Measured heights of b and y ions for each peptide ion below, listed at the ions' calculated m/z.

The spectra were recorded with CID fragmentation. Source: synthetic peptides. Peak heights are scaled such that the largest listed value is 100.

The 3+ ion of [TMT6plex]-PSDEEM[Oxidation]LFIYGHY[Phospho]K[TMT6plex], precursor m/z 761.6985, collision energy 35
310.156	1	y2++
327.223	1	b1
376.276	53	y1
378.686	59	y3++
407.197	67	y4++
414.255	5	b2
488.728	74	y5++
529.282	44	b3
545.270	40	y6++
619.305	100	y2
658.325	23	b4
675.346	15	y8++
748.864	11	y9++
756.364	6	y3
787.367	26	b5
813.386	78	y4
832.895	11	b12++
877.907	29	y11++
934.403	39	b6
935.420	20	y12++
954.410	21	b13++
976.449	63	y5
978.936	17	y13++
1047.487	36	b7
1089.533	17	y6
1194.555	29	b8
1236.602	4	y7
1307.639	30	b9
1349.686	3	y8
1470.702	13	b10
1527.724	8	b11

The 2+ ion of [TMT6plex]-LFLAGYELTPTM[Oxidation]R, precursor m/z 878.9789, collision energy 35
343.254	33	b1
490.323	67	b2
520.255	33	y4
603.407	100	b3
674.444	100	b4
734.387	33	y6
1023.571	67	b7
1083.514	67	y9
1136.655	33	b8
1154.551	67	y10
1237.703	100	b9
1414.703	33	y12

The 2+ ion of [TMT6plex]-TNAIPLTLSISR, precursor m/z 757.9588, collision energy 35
331.218	7	b1
375.235	1	y3
445.261	16	b2
462.267	5	y4
516.298	55	b3
575.351	3	y5
629.382	89	b4
676.399	4	y6
789.483	2	y7
839.519	8	b6
886.536	100	y8
940.567	6	b7
999.620	16	y9
1053.651	4	b8
1070.657	11	y10
1140.683	5	b9
1184.700	18	y11
1253.767	1	b10
1340.799	6	b11

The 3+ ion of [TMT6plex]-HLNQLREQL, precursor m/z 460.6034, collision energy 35
184.118	1	b1++
240.660	3	b2++
297.682	40	b3++
361.711	35	b4++
367.229	25	b1
393.727	3	y6++
418.253	9	b5++
450.749	5	y7++
480.313	14	b2
496.304	9	b6++
507.291	5	y8++
545.304	19	y4
560.825	14	b7++
594.356	9	b3
624.854	100	b8++
658.388	20	y5
722.415	2	b4
786.447	14	y6
900.490	2	y7

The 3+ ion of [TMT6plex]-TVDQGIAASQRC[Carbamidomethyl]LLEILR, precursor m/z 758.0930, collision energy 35
288.203	1	y2
331.218	5	b1
401.287	13	y3
430.286	4	b2
530.330	4	y4
536.818	2	y8++
545.313	43	b3
600.848	1	y9++
643.414	6	y5
644.364	5	y10++
673.372	5	b4
678.875	8	b11++
679.882	3	y11++
715.401	4	y12++
730.393	23	b5
800.454	7	y14++
815.433	15	b13++
843.477	10	b6
864.483	100	y15++
871.975	17	b14++
914.514	10	b7
916.528	12	y7
921.996	15	y16++
936.496	78	b15++
971.531	15	y17++
985.552	7	b8
993.038	28	b16++
1049.580	30	b17++
1072.584	3	b9
1200.642	1	b10

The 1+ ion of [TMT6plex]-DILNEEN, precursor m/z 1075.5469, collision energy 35
345.197	31	b1
458.281	38	b2
571.365	49	b3
685.408	53	b4
814.451	88	b5
943.493	100	b6

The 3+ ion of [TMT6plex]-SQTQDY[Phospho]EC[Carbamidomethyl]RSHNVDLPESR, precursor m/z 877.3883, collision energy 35
262.151	6	y2
445.261	2	b2
488.246	7	y4
546.308	1	b3
601.330	64	y5
655.334	1	y11++
674.367	2	b4
716.357	4	y6
735.349	13	y12++
739.303	6	b9++
782.819	2	b10++
789.394	20	b5
799.871	2	y13++
815.426	5	y7
851.348	24	b11++
908.370	5	b12++
921.385	17	y14++
929.469	5	y8
957.904	8	b13++
1015.417	100	b14++
1032.424	3	b6
1066.528	4	y9
1071.959	16	b15++
1093.452	3	y17++
1153.560	4	y10
1161.466	7	b7
1185.007	23	b17++
1228.523	2	b18++

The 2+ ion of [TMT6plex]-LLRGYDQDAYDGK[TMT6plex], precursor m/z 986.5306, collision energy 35
343.254	1	b1
376.276	24	y1
433.297	77	y2
456.338	3	b2
474.279	3	b6++
548.324	11	y3
570.772	5	y8++
595.822	2	b8++
612.439	7	b3
631.341	1	b9++
711.387	3	y4
712.872	5	b10++
758.865	2	y11++
770.386	18	b11++
782.425	57	y5
798.896	32	b12++
815.407	4	y12++
832.524	4	b5
897.452	5	y6
947.551	100	b6
1025.510	40	y7
1075.610	2	b7
1140.537	3	y8
1190.637	70	b8
1261.674	4	b9
1303.600	1	y9
1360.622	9	y10
1424.737	7	b10
1516.723	1	y11
1539.764	82	b11
1596.786	22	b12

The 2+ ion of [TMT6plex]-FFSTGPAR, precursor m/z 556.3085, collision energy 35
175.119	19	y1
343.209	6	y3
377.239	50	b1
400.230	16	y4
501.278	13	y5
524.307	56	b2
588.310	34	y6
611.339	30	b3
712.387	35	b4
735.378	83	y7
769.408	100	b5
866.461	4	b6
937.498	58	b7

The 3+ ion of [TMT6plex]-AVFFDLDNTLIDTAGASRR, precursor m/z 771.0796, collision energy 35
273.659	5	y5++
301.207	11	b1
309.178	2	y6++
331.220	1	y2
359.701	100	y7++
400.276	14	b2
417.215	4	y8++
418.252	2	y3
473.757	3	y9++
489.289	2	y4
530.299	8	y10++
546.311	6	y5
547.344	14	b3
580.823	4	y11++
617.348	32	y6
637.844	93	y12++
694.413	11	b4
695.358	7	y13++
718.395	19	y7
751.900	65	y14++
809.440	75	b5
833.422	8	y8
882.947	10	y16++
922.524	12	b6
946.506	3	y9
956.482	20	y17++
1006.016	18	y18++
1037.551	50	b7
1059.591	3	y10
1069.060	32	b18++
1151.593	4	b8
1252.641	4	b9
1274.681	2	y12
1365.725	4	b10
1478.809	2	b11
1593.836	25	b12